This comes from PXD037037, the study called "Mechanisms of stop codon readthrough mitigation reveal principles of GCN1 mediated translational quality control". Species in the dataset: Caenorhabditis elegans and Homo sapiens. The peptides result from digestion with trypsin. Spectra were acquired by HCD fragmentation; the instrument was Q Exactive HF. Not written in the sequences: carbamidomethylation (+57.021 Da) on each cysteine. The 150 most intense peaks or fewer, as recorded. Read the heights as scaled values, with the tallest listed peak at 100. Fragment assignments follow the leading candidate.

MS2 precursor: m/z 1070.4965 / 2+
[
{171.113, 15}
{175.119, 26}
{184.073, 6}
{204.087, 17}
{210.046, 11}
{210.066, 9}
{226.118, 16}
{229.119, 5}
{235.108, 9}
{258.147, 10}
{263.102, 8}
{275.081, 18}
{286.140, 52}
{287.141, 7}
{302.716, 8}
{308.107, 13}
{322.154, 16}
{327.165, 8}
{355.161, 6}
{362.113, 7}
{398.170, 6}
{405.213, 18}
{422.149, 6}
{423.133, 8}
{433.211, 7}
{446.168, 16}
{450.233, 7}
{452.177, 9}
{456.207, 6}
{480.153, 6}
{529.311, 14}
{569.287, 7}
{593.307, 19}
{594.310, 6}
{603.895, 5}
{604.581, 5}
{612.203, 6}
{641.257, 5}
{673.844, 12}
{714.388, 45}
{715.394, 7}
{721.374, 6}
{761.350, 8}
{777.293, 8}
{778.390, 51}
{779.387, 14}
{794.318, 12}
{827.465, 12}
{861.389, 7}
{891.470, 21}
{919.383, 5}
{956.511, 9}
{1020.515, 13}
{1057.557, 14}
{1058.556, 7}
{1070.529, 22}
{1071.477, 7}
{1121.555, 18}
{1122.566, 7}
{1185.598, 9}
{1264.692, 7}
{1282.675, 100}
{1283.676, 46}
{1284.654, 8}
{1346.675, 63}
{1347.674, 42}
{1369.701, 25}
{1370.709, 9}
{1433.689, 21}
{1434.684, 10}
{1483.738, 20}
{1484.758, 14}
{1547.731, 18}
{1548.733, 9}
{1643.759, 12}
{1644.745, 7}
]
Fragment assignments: 171.113 is b2, 175.119 is y1, 226.118 is internal-PQ, 229.119 is internal-LD, 235.108 is internal-DF-28, 258.147 is a3, 263.102 is internal-DF, 275.081 is internal-CN, 286.140 is b3, 287.141 is b3 M+1, 308.107 is internal-FC, 322.154 is y2, 327.165 is internal-PQT, 362.113 is internal-CNS, 405.213 is a4, 422.149 is internal-FCN, 423.133 is internal-DFC, 433.211 is b4, 456.207 is internal-PQTE, 529.311 is y5-64, 593.307 is y5, 594.310 is y5 M+1, 673.844 is y12^2, 714.388 is y7-64, 715.394 is y7-64 M+1, 721.374 is y6, 761.350 is y7-17, 777.293 is b7-17, 778.390 is y7, 779.387 is y7 M+1, 794.318 is b7, 891.470 is y8, 956.511 is y9-64, 1020.515 is y9, 1057.557 is y10-64, 1058.556 is y10-64 M+1, 1121.555 is y10, 1122.566 is y10 M+1, 1282.675 is y12-64, 1283.676 is y12-64 M+1, 1346.675 is y12, 1347.674 is y12 M+1, 1369.701 is y13-64, 1370.709 is y13-64 M+1, 1433.689 is y13, 1434.684 is y13 M+1, 1547.731 is y14, 1548.733 is y14 M+1
Interpretation: GLDFCNSPQTEIGQGTIM[Oxidation]R (99%)
Modifications: oxidation on M18; Monoisotopic mass: 2138.9725 Da; Explained intensity: 77%; Bonds covered: 14 of 18; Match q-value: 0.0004; Protein: UPAR/Ly6 domain-containing protein (CELE_F55B11.4, O17890); Observed mass: 2138.978 Da; Stretches of unproven order: G1-L2, P8-Q9, G15-I17